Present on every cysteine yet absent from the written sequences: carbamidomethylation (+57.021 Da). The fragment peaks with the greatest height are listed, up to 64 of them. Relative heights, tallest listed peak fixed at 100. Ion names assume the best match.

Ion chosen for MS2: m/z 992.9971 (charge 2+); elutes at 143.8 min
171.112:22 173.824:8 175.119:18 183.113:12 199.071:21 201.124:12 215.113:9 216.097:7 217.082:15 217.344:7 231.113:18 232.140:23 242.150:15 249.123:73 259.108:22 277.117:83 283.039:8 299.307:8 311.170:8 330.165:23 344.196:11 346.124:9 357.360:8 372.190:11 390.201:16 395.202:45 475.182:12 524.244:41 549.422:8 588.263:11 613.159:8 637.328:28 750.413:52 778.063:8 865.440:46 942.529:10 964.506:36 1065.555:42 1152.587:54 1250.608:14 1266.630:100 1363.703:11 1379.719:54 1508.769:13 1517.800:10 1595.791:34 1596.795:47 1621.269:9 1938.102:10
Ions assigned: 175.119 y1 +R; 232.140 y2 +G; 395.202 y3 +Y; 524.244 y4 +E; 637.328 y5 +I; 750.413 y6 +L; 865.440 y7 +D; 964.506 y8 +V; 1065.555 y9 +T; 1152.587 y10 +S; 1266.630 y11 +N; 1379.719 y12 +L; 1508.769 y13 +E; 1595.791 y14 +S; 277.117 b2 +EF; 390.201 b3 +I; 215.113 y2-NH3; 259.108 b2-H2O; 372.190 b3-H2O; 588.263 b5-H2O; 249.123 a2; 183.113 internal IS-H2O; 199.071 internal SE-H2O; 201.124 internal IS; 217.082 internal SE; 330.165 internal ISE; 1596.795 y14 M+1
Hits: {"EFISELNSTVDLIEYGR": 0.99}
Modified residues: none
Chemical formula: C88H137N21O31
Monoisotopic mass: 1983.9789 Da
Explained intensity: 80%
Bond coverage: 15 of 16
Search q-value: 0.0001
From protein: Perilipin (PLIN2, A0A671YVB0)
Neutral mass: 1983.980 Da
Order not shown by the fragments: E1-F2

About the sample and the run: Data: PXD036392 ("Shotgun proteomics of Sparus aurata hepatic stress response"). Origin (species): Sparus aurata. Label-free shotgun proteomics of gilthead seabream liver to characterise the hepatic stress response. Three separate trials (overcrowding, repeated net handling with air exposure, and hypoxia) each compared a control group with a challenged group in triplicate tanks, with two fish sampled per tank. The sample: material: liver; trial: overcrowding; time: 54 days. The digesting enzyme was trypsin. Tandem mass spectra were obtained on Q Exactive.